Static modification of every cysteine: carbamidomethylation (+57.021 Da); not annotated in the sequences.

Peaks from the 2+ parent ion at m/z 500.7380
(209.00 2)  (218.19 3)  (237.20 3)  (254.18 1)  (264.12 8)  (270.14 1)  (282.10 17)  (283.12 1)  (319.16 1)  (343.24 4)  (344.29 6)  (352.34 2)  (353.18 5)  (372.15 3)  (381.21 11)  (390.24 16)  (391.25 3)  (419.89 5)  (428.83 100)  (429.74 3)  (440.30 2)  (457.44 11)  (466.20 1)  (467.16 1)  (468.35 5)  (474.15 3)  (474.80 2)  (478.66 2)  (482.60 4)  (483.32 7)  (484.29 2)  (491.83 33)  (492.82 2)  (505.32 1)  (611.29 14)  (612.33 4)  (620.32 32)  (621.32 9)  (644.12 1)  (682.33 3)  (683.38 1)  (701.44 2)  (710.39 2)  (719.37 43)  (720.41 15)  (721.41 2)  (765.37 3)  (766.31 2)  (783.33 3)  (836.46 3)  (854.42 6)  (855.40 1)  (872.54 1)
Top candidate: SGHVDDATAK
Certainty: 0.99
Modified residues: none; Molecular formula: C40H65N13O17; Precursor error: -0.7 ppm; Intensity explained: 83%; Bonds covered: 8 of 9; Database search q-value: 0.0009; Source protein: Putative succinate-semialdehyde dehydrogenase [NADP(+)] 2 (gabD2, P9WNX7); Protein positions: 340-349; Taxon: Mycobacterium tuberculosis; Stretches of unproven order: none
Assignments:
218.19  y2
264.12  b3-H2O
282.10  b3
353.18  a4
372.15  y4-H2O
381.21  b4
390.24  y4
391.25  y4 M+1
428.83  y8++
457.44  y9++
491.83  parent-H2O++
611.29  b6
612.33  b6 M+1
620.32  y6
621.32  y6 M+1
682.33  b7
683.38  b7 M+1
719.37  y7
720.41  y7 M+1
765.37  b8-H2O
783.33  b8
836.46  b9-H2O
854.42  b9
855.40  b9 M+1

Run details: The sample originates from Mycobacterium tuberculosis variant bovis BCG. Conditions of this sample: strain: BCG; material: membrane vesicles; extract: SDS-PAGE in-gel tryptic digest. Proteins were digested with trypsin. Spectra from LTQ Orbitrap Velos Pro. Expect fragment mass errors of up to 0.5 m/z.